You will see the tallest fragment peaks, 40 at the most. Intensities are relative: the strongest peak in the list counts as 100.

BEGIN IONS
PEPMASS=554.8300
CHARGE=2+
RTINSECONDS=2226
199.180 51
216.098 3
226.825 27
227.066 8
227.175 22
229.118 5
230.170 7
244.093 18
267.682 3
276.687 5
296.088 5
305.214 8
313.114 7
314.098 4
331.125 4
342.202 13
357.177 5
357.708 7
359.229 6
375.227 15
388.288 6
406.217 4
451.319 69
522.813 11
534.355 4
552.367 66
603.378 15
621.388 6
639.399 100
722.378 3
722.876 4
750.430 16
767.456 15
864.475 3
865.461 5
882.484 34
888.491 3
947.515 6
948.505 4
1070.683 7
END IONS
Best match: LLDQSTK(tmtpro), 99%
Chemical formula: C42[13C]7H86N10[15N]2O16; Monoisotopic mass: 1107.6460 Da; Mass error: -0.5 ppm; Share of listed intensity explained: 77%; Backbone bonds with an ion: 5 of 6; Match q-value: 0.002; From protein: Small ribosomal subunit protein uS10 (rpsJ, Q6MJ14); Location: 17-23; Neutral mass: 1107.645 Da; Order taken from the database: none
Fragment assignments: y1 (451.319) | y2 (552.367) | y3 (639.399) | y4 (767.456) | y5 (882.484) | b2 (227.175) | b3 (342.202) | y2-H2O (534.355) | y3-H2O (621.388) | y4-NH3 (750.430) | y4-H2O²⁺ (375.227) | y5-H2O (864.475) | y5-NH3 (865.461) | a2 (199.180) | internal QS (216.098) | internal LD (229.118) | internal DQ (244.093) | internal DQS-H2O (313.114) | internal DQS (331.125) | internal LDQ (357.177) | tag ion (305.214)

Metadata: Peptides were generated by digestion with trypsin. Data were collected on Orbitrap Fusion Lumos.